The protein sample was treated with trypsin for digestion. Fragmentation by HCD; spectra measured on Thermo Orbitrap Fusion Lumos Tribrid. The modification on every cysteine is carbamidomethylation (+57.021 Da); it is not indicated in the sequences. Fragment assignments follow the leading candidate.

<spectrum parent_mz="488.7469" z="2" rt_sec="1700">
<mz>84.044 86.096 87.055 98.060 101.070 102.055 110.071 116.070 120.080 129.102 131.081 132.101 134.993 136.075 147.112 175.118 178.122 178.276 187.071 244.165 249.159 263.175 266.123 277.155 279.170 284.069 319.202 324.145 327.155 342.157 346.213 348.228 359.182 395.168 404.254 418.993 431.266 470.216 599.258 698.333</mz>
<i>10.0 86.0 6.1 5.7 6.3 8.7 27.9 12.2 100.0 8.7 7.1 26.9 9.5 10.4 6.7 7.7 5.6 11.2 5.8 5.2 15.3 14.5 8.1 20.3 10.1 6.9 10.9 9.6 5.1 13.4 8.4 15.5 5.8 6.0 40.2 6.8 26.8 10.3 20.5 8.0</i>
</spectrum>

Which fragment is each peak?
120.080: F immonium | 86.096: L/I immonium | 110.071: H immonium | 132.101: y(1) | 599.258: b(5) | 342.157: b(3) | 470.216: b(4) | 279.170: y(2) | 84.044: E-H2O immonium | 324.145: b(3)-H2O | 102.055: E immonium | 266.123: HQ internal | 698.333: b(6) | 101.070: Q immonium | 395.168: HQE internal

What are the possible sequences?
GFHQEVFL [confident]

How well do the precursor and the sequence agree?
The computed m/z is 488.7480; the error is therefore -2.2 ppm.

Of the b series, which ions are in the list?
b3, b4, b5 and b6.

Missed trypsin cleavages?
The peptide contains none.